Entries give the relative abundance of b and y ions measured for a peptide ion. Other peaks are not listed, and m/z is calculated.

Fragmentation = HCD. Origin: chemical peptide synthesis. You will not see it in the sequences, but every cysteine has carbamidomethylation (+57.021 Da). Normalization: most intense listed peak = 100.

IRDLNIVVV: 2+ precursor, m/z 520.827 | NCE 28
<pre>
- 118.086 6 "y1"
- 217.155 35 "y2"
- 270.192 1 "b2"
- 306.677 3 "b5++"
- 316.223 1 "y3"
- 363.219 15 "b6++"
- 385.219 1 "b3"
- 412.753 11 "b7++"
- 462.287 1 "b8++"
- 498.303 1 "b4"
- 612.346 27 "b5"
- 725.430 83 "b6"
- 824.499 100 "b7"
- 923.567 16 "b8"
</pre>

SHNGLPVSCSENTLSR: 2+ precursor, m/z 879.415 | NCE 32
<pre>
- 175.119 3 "y1"
- 225.098 42 "b2"
- 262.151 2 "y2"
- 339.141 8 "b3"
- 375.235 1 "y3"
- 396.163 23 "b4"
- 476.283 1 "y4"
- 509.247 34 "b5"
- 590.326 4 "y5"
- 606.299 1 "b6"
- 625.296 3 "y11++"
- 705.368 2 "b7"
- 719.368 1 "y6"
- 806.400 3 "y7"
- 835.899 3 "y15++"
- 952.431 1 "b9"
- 966.431 4 "y8"
- 1053.463 13 "y9"
- 1152.531 4 "y10"
- 1249.584 100 "y11"
- 1362.668 3 "y12"
- 1419.690 12 "y13"
- 1533.733 14 "y14"
</pre>

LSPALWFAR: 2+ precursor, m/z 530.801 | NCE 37
<pre>
- 175.119 20 "y1"
- 201.123 16 "b2"
- 246.156 8 "y2"
- 290.156 1 "y4++"
- 298.176 1 "b3"
- 346.698 1 "y5++"
- 369.213 4 "b4"
- 393.224 33 "y3"
- 430.742 21 "y7++"
- 474.259 1 "y8++"
- 482.297 1 "b5"
- 579.304 92 "y4"
- 692.388 100 "y5"
- 763.425 89 "y6"
- 860.478 60 "y7"
- 947.510 7 "y8"
</pre>

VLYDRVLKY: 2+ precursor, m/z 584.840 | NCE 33
<pre>
- 182.081 9 "y1"
- 213.160 22 "b2"
- 310.176 19 "y2"
- 397.232 1 "y6++"
- 423.260 2 "y3"
- 478.764 8 "y7++"
- 494.303 1 "b8++"
- 535.306 16 "y8++"
- 647.351 18 "b5"
- 678.430 11 "y5"
- 746.420 12 "b6"
- 793.457 22 "y6"
- 859.504 37 "b7"
- 956.520 100 "y7"
- 987.599 13 "b8"
- 1069.604 24 "y8"
</pre>

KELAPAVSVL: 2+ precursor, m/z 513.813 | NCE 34
<pre>
- 132.102 40 "y1"
- 231.170 27 "y2"
- 258.145 10 "b2"
- 270.163 15 "b5++"
- 305.682 4 "b6++"
- 371.229 9 "b3"
- 398.732 11 "b8++"
- 442.266 49 "b4"
- 539.319 10 "b5"
- 585.361 5 "y6"
- 610.356 100 "b6"
- 656.398 8 "y7"
- 709.424 50 "b7"
- 796.456 68 "b8"
- 895.525 13 "b9"
</pre>

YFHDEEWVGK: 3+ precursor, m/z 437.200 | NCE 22
<pre>
- 147.113 10 "y1"
- 152.105 4 "y3++"
- 204.134 56 "y2"
- 224.603 1 "b3++"
- 245.145 16 "y4++"
- 282.116 10 "b4++"
- 303.203 63 "y3"
- 309.666 1 "y5++"
- 311.139 2 "b2"
- 346.637 12 "b5++"
- 374.187 1 "y6++"
- 411.159 25 "b6++"
- 431.701 1 "y7++"
- 448.198 7 "b3"
- 489.282 52 "y4"
- 500.230 26 "y8++"
- 504.198 17 "b7++"
- 553.733 2 "b8++"
- 563.225 7 "b4"
- 573.764 100 "y9++"
- 582.243 1 "b9++"
- 618.325 11 "y5"
- 692.267 11 "b5"
- 747.367 4 "y6"
- 821.310 25 "b6"
- 862.394 6 "y7"
- 1007.389 9 "b7"
</pre>

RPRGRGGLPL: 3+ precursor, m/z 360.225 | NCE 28
<pre>
- 132.102 7 "y1"
- 205.635 3 "b3++"
- 229.155 100 "y2"
- 254.161 3 "b2"
- 312.196 2 "b5++"
- 369.218 39 "b7++"
- 413.256 5 "y8++"
- 425.760 89 "b8++"
- 461.783 11 "y9++"
- 474.286 2 "b9++"
- 669.404 5 "y7"
</pre>

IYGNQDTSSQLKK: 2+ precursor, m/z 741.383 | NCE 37
<pre>
- 147.113 44 "y1"
- 275.208 53 "y2"
- 277.155 51 "b2"
- 334.176 19 "b3"
- 388.292 32 "y3"
- 448.219 7 "b4"
- 516.350 15 "y4"
- 574.799 9 "y10++"
- 576.278 3 "b5"
- 603.310 7 "y11++"
- 684.841 17 "y12++"
- 690.414 42 "y6"
- 791.462 74 "y7"
- 906.489 78 "y8"
- 1034.548 25 "y9"
- 1148.591 17 "y10"
- 1205.612 100 "y11"
- 1368.675 14 "y12"
</pre>

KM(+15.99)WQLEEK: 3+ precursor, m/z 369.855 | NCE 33
<pre>
- 147.113 100 "y1"
- 231.612 6 "b3++"
- 276.155 48 "y2"
- 405.198 30 "y3"
- 462.217 15 "b3"
- 518.282 34 "y4"
- 590.276 6 "b4"
</pre>

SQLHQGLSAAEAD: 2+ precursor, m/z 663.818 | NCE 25
<pre>
- 134.045 16 "y1"
- 205.082 46 "y2"
- 216.098 11 "b2"
- 334.124 13 "y3"
- 405.162 5 "y4"
- 461.741 26 "b9++"
- 466.241 4 "b4"
- 497.259 48 "b10++"
- 561.781 100 "b11++"
- 597.299 53 "b12++"
- 651.321 5 "b6"
- 764.405 26 "b7"
- 851.437 13 "b8"
- 922.474 25 "b9"
- 993.511 49 "b10"
- 1122.554 46 "b11"
</pre>

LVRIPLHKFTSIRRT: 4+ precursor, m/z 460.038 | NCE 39
<pre>
- 120.066 16 "y1"
- 185.134 8 "b3++"
- 213.160 8 "b2"
- 241.676 13 "b4++"
- 273.180 3 "y4++"
- 276.167 13 "y2"
- 290.202 18 "b5++"
- 316.696 9 "y5++"
- 367.219 8 "y6++"
- 369.261 78 "b3"
- 382.556 24 "y9+++"
- 432.268 7 "y3"
- 440.754 67 "y7++"
- 452.602 3 "y11+++"
- 479.321 5 "b8++"
- 482.345 84 "b4"
- 504.801 100 "y8++"
- 573.331 48 "y9++"
- 575.353 11 "y14+++"
- 579.398 16 "b5"
- 629.873 7 "y10++"
- 632.384 5 "y5"
- 678.399 14 "y11++"
- 692.482 74 "b6"
- 733.432 6 "y6"
- 734.941 2 "y12++"
- 829.541 5 "b7"
- 880.500 4 "y7"
</pre>

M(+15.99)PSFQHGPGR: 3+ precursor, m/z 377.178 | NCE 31
<pre>
- 165.100 9 "y3++"
- 175.119 17 "y1"
- 193.611 3 "y4++"
- 232.140 7 "y2"
- 245.095 5 "b2"
- 262.140 23 "y5++"
- 326.170 4 "y6++"
- 329.193 40 "y3"
- 386.215 100 "y4"
- 399.704 5 "y7++"
- 401.171 2 "b7++"
- 443.220 14 "y8++"
- 478.208 2 "b9++"
- 491.746 7 "y9++"
- 523.274 32 "y5"
- 651.332 12 "y6"
- 798.401 5 "y7"
- 885.433 8 "y8"
</pre>